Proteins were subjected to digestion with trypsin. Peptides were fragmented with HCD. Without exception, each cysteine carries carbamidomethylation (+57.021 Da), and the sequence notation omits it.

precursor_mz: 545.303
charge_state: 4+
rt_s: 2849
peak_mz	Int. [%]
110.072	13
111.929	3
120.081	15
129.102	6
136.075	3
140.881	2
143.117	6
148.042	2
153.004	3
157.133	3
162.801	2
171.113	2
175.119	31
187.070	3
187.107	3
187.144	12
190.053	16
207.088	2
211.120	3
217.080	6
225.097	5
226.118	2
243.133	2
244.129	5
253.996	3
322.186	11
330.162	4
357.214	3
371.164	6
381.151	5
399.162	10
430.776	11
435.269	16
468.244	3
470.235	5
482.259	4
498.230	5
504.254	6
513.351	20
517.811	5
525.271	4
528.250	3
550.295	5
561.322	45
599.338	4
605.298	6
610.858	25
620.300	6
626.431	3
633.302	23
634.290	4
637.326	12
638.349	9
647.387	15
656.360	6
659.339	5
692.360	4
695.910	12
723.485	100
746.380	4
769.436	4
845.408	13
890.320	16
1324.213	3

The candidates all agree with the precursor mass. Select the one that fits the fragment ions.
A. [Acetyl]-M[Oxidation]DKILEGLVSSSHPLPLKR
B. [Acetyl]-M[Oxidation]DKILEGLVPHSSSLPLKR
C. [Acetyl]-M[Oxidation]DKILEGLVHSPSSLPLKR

Option A, [Acetyl]-M[Oxidation]DKILEGLVSSSHPLPLKR.

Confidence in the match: secure, 99%
Marked peaks:
175.119,y1
513.351,y4
626.431,y5
723.485,y6
430.776,y7++
517.811,y9++
561.322,y10++
610.858,y11++
695.910,y13++
190.053,b1
659.339,b5
845.408,b7
482.259,b4-CH4SO
528.250,b4-H2O
143.117,int. GL-CO
171.113,int. GL
187.070,int. EG
187.107,int. VS
207.088,int. SH-H2O
225.097,int. SH
243.133,int. LE
244.129,int. DK
357.214,int. DKI
399.162,int. SSSH
110.072,H immonium